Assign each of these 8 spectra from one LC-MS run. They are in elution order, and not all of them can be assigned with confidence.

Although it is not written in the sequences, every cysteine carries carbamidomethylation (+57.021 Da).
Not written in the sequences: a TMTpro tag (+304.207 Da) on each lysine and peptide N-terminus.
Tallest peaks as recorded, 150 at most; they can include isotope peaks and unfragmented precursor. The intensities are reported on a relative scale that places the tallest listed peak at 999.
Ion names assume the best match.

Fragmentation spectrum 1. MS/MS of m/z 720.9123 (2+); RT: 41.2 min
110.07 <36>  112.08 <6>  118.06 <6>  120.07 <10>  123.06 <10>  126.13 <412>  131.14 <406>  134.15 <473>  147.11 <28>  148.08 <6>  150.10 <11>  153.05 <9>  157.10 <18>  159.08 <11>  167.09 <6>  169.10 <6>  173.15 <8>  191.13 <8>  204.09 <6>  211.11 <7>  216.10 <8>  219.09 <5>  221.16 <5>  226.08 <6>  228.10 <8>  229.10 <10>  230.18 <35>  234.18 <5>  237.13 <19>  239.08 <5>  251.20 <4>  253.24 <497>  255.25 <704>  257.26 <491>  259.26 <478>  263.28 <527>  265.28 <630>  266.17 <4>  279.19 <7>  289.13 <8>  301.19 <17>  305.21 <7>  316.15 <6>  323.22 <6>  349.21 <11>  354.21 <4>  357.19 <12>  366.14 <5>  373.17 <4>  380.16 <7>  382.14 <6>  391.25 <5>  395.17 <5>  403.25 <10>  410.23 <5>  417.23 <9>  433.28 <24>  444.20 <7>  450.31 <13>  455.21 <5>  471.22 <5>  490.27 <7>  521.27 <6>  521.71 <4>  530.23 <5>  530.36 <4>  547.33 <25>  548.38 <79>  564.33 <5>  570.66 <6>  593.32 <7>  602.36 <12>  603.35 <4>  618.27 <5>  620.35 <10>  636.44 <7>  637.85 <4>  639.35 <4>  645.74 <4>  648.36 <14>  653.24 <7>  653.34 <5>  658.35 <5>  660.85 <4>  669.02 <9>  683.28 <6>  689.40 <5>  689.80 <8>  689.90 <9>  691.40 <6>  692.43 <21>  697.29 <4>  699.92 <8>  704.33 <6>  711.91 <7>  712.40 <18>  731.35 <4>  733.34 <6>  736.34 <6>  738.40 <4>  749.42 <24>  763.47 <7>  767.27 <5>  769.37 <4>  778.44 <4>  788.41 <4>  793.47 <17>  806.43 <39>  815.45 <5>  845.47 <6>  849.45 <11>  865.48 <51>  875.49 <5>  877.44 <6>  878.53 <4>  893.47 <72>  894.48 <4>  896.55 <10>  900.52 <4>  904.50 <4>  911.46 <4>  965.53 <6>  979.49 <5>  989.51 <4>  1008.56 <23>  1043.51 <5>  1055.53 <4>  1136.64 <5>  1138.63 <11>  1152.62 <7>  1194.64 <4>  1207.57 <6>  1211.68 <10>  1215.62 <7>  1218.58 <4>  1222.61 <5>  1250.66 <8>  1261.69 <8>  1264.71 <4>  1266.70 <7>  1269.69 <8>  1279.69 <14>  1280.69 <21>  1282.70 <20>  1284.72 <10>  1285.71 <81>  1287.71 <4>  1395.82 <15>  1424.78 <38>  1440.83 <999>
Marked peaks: 548.38: y2, 692.43: y4, 793.47: y5, 1008.56: y7, 433.28: b1, 648.36: b3, 749.42: b4, 806.43: b5, 893.47: b6, 788.41: b5-H2O, 778.44: a5, 711.91: p-H2O 2+, 712.40: p-NH3 2+, 305.21: whole tag, 126.13: tag reporter, 131.14: tag reporter, 134.15: tag reporter
Best candidate: QNTTGSPK
Probability: 0.90
Next best: none

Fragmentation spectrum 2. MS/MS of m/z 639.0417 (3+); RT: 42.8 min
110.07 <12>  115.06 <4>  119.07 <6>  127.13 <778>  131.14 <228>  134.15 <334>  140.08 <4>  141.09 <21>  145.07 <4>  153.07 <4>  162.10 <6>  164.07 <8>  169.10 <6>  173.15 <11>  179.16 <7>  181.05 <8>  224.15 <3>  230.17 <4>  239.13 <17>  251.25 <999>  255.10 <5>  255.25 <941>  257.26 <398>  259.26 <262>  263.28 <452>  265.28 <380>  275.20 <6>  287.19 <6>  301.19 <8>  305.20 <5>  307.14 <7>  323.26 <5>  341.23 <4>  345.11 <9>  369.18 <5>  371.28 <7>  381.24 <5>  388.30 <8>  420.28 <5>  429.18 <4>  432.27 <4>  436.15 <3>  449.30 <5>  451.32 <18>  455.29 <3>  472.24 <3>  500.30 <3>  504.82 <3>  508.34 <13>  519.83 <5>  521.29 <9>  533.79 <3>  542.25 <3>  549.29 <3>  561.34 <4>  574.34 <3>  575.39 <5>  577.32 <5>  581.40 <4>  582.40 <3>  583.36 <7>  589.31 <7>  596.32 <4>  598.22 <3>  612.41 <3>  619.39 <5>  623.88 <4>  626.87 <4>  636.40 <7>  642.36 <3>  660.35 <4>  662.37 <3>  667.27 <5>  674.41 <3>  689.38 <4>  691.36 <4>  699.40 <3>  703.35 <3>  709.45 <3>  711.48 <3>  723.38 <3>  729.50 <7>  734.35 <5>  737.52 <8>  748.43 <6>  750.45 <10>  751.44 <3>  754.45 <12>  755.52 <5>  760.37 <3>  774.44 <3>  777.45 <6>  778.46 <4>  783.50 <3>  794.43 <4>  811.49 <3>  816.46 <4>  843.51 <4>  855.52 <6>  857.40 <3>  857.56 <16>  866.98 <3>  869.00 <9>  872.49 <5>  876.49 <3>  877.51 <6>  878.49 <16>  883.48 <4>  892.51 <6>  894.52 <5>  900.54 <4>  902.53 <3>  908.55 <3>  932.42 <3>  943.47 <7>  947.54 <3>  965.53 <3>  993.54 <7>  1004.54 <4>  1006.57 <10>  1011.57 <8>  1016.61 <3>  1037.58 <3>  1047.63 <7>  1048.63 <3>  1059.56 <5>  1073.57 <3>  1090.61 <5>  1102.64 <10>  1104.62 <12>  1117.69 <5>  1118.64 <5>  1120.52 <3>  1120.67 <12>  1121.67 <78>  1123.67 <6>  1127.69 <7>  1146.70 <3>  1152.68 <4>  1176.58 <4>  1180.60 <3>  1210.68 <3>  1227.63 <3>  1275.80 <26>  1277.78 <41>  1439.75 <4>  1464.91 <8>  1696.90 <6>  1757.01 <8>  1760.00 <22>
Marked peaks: 451.32: y1, 508.34: y2, 636.40: y3, 750.45: y4, 878.49: y5, 1006.57: y7, 737.52: b1, 455.29: b3 2+, 619.39: y3-NH3, 574.34: b6-H2O 2+, 127.13: tag reporter, 131.14: tag reporter, 134.15: tag reporter
Best candidate: KGDGAQNQGK
Probability: 0.90
Next best: none

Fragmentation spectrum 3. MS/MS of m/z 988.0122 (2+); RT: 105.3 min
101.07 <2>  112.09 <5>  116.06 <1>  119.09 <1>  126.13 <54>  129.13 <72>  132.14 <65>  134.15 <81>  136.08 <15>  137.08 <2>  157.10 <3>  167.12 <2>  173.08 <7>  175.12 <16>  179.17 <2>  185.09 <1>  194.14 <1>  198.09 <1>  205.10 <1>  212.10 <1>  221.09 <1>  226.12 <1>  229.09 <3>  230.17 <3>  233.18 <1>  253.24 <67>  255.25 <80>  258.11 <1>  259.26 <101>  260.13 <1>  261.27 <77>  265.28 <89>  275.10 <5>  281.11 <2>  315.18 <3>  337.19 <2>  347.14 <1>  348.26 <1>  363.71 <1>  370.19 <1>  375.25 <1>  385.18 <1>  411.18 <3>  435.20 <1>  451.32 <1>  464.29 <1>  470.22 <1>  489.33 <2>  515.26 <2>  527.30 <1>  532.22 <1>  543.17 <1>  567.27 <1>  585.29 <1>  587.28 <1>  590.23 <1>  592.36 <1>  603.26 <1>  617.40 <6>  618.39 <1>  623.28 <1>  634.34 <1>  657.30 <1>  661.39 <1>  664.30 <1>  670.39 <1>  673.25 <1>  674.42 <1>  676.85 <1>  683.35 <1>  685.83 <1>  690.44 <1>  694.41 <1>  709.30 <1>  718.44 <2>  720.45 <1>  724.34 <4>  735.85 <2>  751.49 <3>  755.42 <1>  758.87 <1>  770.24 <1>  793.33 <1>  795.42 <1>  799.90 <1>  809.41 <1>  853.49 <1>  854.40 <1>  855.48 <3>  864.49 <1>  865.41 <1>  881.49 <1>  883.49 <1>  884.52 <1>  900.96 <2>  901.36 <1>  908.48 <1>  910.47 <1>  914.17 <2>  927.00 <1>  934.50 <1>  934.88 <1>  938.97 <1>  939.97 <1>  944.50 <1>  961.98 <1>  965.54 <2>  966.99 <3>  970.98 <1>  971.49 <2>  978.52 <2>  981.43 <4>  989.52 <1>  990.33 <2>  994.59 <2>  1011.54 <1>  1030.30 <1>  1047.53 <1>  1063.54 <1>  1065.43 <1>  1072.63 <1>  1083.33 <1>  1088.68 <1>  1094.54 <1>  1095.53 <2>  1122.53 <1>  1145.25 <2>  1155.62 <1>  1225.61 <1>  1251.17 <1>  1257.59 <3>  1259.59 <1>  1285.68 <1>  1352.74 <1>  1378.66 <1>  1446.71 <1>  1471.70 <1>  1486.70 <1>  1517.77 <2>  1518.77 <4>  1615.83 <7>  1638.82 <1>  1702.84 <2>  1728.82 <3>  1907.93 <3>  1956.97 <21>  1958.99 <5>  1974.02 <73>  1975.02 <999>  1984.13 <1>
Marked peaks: 175.12: y1, 623.28: y5, 724.34: y6, 981.43: y8, 1094.54: y9, 1257.59: y10, 1486.70: y12, 489.33: b2, 617.40: b3, 718.44: b4, 881.49: b5, 994.59: b6, 1352.74: b9, 435.20: y3-NH3, 864.49: b5-NH3, 348.26: a1, 1975.02: p, 112.09: imm R-NH3, 136.08: imm Y, 126.13: tag reporter, 129.13: tag reporter, 132.14: tag reporter, 134.15: tag reporter
Best candidate: AIQTYLEQTGNNYR
Probability: 0.60
Next best: none

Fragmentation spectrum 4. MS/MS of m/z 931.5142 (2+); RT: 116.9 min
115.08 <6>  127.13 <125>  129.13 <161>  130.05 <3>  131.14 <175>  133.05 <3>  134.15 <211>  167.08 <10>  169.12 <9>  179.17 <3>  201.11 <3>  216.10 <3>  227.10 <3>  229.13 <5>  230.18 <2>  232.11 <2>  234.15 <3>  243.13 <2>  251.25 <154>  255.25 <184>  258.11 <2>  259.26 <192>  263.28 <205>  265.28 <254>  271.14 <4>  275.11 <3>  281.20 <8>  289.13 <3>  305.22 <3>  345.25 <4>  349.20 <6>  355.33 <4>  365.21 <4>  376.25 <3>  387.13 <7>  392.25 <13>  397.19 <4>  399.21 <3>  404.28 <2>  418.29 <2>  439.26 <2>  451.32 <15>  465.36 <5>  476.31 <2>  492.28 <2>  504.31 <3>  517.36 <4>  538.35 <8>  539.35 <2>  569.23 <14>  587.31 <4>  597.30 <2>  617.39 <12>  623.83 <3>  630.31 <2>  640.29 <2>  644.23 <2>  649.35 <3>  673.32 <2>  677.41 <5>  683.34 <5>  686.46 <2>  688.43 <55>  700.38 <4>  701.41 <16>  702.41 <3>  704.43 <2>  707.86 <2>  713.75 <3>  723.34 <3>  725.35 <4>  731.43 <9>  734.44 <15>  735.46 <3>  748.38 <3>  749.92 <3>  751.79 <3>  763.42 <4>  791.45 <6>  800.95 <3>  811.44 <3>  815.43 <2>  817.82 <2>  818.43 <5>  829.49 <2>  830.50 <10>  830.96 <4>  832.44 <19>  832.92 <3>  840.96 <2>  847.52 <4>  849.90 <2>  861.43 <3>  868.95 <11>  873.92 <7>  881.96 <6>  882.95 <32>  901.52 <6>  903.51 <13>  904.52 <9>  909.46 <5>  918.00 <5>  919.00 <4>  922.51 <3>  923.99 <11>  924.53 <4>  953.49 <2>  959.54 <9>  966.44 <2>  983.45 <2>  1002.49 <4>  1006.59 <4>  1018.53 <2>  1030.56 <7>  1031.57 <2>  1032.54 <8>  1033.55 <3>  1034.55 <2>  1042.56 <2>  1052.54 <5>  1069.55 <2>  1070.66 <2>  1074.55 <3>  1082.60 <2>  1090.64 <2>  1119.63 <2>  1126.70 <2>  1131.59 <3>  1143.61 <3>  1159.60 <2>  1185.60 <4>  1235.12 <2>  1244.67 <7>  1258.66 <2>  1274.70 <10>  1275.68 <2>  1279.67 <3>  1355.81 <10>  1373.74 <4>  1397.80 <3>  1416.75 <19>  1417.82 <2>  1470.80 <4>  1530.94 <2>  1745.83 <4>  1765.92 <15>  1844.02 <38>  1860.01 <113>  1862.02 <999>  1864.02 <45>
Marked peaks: 451.32: y1, 538.35: y2, 701.41: y3, 832.44: y4, 1032.54: y6, 1131.59: y7, 1244.67: y8, 1373.74: y9, 1470.80: y10, 392.25: b1, 731.43: b4, 830.50: b5, 959.54: b6, 1030.56: b7, 815.43: y4-NH3, 1143.61: b8-H2O, 922.51: p-H2O 2+, 1862.02: p, 127.13: tag reporter, 129.13: tag reporter, 131.14: tag reporter, 134.15: tag reporter, 539.35: y2 M+1, 702.41: y3 M+1, 1031.57: b7 M+1, 1033.55: y6 M+1, 1034.55: y6 M+2
Best candidate: SPELVEAMYSK
Probability: 0.90
Next best: none

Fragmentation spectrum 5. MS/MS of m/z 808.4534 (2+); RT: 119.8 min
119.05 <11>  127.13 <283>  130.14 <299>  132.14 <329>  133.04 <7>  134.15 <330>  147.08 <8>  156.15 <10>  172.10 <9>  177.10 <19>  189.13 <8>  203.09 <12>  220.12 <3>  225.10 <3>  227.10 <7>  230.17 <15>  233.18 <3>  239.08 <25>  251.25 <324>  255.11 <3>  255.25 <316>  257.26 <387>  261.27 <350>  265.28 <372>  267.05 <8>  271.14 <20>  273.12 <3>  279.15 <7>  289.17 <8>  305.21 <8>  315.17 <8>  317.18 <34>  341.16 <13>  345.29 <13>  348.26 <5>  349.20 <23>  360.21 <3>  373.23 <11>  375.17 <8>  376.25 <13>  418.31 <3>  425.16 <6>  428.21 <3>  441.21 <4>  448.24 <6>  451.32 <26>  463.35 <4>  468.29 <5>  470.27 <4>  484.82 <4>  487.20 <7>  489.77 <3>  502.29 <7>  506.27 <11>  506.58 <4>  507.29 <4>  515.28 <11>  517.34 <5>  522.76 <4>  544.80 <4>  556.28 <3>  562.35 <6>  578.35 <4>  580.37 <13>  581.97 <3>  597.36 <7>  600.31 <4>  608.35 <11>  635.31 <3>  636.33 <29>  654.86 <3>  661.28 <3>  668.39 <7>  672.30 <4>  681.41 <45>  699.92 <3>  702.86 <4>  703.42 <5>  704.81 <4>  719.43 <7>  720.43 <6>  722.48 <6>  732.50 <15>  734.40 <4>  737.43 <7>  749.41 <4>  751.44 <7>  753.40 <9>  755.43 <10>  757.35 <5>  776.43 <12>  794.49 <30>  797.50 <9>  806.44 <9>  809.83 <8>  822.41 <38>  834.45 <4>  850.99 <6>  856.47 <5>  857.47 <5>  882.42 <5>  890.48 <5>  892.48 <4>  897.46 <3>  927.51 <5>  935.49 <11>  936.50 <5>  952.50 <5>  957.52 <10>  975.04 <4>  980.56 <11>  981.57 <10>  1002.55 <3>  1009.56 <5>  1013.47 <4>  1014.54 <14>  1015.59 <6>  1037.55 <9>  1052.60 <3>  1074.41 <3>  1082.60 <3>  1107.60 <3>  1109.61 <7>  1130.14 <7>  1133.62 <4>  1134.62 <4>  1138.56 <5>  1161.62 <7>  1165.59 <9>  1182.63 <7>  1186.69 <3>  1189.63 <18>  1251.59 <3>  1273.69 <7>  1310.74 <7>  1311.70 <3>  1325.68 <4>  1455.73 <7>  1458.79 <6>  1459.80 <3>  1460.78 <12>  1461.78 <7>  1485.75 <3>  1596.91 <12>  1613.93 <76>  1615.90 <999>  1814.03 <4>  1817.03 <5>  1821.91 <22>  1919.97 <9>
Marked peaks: 451.32: y1, 580.37: y2, 681.41: y3, 794.49: y4, 980.56: y5, 1109.61: y6, 376.25: b1, 507.29: b2, 636.33: b3, 822.41: b4, 935.49: b5, 1165.59: b7, 562.35: y2-H2O, 348.26: a1, 608.35: a3, 1615.90: p, 305.21: whole tag, 127.13: tag reporter, 130.14: tag reporter, 132.14: tag reporter, 134.15: tag reporter, 936.50: b5 M+1, 981.57: y5 M+1
Best candidate: AMEWITEK
Probability: 0.90
Next best: none

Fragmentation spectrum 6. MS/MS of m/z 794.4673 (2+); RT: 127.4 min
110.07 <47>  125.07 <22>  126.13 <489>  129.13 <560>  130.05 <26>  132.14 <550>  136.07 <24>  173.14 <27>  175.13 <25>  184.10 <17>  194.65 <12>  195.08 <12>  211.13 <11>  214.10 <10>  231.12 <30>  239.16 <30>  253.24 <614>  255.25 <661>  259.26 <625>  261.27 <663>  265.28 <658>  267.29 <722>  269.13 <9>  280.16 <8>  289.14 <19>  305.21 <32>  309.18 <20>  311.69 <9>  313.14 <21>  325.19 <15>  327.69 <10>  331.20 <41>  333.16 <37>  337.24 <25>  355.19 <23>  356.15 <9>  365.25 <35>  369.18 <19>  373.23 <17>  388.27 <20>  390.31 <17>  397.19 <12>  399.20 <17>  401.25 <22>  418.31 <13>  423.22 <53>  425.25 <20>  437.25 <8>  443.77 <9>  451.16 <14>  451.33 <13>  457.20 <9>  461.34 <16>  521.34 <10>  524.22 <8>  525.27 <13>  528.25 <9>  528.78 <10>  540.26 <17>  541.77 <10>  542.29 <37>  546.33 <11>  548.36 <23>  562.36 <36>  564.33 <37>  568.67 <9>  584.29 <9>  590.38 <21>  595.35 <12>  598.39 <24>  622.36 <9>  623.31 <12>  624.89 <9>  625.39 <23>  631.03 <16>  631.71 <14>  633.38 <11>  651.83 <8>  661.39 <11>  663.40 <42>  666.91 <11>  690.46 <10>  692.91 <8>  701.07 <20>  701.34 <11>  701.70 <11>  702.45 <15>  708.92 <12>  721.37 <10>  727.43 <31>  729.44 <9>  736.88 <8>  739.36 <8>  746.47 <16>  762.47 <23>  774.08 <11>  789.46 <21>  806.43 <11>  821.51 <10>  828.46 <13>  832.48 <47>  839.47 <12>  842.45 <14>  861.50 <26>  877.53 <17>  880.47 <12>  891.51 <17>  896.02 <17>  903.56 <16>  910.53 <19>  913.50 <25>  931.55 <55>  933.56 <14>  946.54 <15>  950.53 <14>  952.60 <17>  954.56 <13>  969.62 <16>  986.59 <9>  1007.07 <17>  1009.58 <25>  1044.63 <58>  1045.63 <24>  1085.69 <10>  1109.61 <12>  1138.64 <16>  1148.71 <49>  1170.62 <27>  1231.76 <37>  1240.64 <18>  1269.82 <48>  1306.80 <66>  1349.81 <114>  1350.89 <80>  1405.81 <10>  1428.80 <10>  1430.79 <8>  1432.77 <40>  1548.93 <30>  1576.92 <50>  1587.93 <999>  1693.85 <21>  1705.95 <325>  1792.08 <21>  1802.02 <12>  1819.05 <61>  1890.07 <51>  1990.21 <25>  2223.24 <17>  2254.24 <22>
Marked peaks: 451.33: y1, 598.39: y2, 727.43: y3, 842.45: y4, 913.50: y5, 1170.62: y8, 562.36: b3, 746.47: b5, 861.50: b6, 390.31: a1, 1587.93: p, 305.21: whole tag, 126.13: tag reporter, 129.13: tag reporter, 132.14: tag reporter
Best candidate: LGSLADEFK
Probability: 0.90
Next best: none

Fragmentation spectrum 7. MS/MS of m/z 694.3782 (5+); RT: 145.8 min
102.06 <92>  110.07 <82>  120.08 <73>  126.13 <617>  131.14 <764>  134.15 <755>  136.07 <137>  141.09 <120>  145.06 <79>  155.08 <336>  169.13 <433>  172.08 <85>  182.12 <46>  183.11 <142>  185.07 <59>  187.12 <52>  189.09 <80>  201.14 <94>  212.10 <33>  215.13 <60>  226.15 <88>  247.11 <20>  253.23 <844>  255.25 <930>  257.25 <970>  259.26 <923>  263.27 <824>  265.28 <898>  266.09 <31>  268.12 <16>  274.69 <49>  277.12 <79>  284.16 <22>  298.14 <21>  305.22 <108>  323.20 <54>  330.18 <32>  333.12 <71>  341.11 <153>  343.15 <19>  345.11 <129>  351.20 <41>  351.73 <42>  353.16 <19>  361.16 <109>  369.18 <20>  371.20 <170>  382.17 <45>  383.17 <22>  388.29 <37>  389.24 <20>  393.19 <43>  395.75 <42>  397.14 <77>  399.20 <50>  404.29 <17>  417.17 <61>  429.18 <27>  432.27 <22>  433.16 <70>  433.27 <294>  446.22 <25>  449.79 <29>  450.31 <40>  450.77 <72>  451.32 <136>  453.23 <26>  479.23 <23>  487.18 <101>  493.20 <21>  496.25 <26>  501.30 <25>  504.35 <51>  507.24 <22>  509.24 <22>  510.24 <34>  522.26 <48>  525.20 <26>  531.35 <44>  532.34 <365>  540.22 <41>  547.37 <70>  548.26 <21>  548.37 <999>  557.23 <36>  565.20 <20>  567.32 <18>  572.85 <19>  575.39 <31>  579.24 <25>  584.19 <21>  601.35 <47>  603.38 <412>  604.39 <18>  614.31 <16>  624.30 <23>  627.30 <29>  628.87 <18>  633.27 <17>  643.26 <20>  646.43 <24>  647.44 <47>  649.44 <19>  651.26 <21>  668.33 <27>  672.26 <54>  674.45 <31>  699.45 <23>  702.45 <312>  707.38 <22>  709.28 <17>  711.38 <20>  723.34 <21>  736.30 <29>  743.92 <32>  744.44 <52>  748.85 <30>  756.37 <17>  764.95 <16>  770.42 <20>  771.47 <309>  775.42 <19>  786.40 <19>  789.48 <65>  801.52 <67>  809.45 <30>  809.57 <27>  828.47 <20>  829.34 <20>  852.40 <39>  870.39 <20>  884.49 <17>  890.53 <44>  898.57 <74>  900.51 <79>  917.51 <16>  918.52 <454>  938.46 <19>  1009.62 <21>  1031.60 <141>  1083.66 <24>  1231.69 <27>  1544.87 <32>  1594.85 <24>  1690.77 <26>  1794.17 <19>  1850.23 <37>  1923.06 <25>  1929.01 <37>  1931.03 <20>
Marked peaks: 451.32: y1, 548.37: y2, 274.69: y2 2+, 647.44: y3, 801.52: y5, 898.57: y6, 449.79: y6 2+, 433.27: b1, 532.34: b2, 603.38: b3, 702.45: b4, 789.48: b5, 918.52: b6, 1031.60: b7, 771.47: b5-H2O, 900.51: b6-H2O, 504.35: a2, 674.45: a4, 890.53: a6, 351.20: int. PGPV, 399.20: int. NVGQ, 126.13: tag reporter, 131.14: tag reporter, 134.15: tag reporter, 604.39: b3 M+1
Best candidate: QVAVSELLENVGQVNEQDGGAQPGPVPK
Probability: 0.90
Next best: none
Protein: Wolframin (Wfs1, G3GWD5)

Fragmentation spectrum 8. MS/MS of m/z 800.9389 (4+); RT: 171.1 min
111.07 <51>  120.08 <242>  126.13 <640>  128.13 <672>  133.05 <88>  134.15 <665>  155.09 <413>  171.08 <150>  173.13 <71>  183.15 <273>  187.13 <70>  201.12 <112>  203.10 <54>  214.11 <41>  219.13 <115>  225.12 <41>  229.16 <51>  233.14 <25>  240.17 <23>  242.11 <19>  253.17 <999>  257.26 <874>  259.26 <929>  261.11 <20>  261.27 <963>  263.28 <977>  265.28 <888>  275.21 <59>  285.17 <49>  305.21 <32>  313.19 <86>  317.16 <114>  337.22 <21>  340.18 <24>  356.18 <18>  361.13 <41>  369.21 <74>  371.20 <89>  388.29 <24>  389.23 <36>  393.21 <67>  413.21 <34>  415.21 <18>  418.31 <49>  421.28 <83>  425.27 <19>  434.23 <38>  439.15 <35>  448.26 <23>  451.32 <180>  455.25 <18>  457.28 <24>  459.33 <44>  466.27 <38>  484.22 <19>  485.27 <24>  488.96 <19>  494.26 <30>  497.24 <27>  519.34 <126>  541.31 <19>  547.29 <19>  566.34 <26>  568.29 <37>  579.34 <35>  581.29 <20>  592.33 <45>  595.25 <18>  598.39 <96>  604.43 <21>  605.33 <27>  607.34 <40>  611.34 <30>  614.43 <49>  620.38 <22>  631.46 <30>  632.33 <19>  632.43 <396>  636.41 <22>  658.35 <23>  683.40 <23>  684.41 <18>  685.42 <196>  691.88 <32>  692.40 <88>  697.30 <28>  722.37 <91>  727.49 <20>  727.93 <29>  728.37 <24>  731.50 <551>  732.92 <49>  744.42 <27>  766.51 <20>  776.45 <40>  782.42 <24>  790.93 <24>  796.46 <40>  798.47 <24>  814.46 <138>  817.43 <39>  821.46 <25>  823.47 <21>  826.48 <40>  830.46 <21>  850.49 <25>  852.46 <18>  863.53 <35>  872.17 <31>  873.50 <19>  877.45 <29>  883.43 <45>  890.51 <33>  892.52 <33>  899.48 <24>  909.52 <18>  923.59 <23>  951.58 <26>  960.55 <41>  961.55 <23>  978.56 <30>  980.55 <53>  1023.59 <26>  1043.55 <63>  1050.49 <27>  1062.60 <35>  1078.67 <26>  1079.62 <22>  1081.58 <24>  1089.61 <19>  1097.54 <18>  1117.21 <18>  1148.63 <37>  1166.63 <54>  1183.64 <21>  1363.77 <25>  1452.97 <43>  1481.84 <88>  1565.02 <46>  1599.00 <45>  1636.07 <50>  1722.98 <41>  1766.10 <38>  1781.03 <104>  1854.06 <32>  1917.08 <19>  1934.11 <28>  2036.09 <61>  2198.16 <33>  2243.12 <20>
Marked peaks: 451.32: y1, 598.39: y2, 685.42: y3, 814.46: y4, 519.34: b2, 632.43: b3, 731.50: b4, 978.56: b6, 1166.63: b8, 796.46: y4-H2O, 1081.58: y7-H2O, 960.55: b6-H2O, 1148.63: b8-H2O, 604.43: a3, 120.08: imm F, 305.21: whole tag, 126.13: tag reporter, 128.13: tag reporter, 134.15: tag reporter, 961.55: b6-H2O M+1
Best candidate: LTLVCSTSPGPLELDLTGDLESFK
Probability: 0.90
Next best: none
Protein: Rho GDP-dissociation inhibitor 1 (Arhgdia, G3GXB0)

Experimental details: This sample is of Cricetulus griseus origin. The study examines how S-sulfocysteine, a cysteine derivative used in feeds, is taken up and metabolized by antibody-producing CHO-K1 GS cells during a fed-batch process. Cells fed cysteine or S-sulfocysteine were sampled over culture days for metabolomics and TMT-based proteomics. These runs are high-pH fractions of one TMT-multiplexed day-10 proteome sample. Protease used: trypsin. Measured on timsTOF Pro.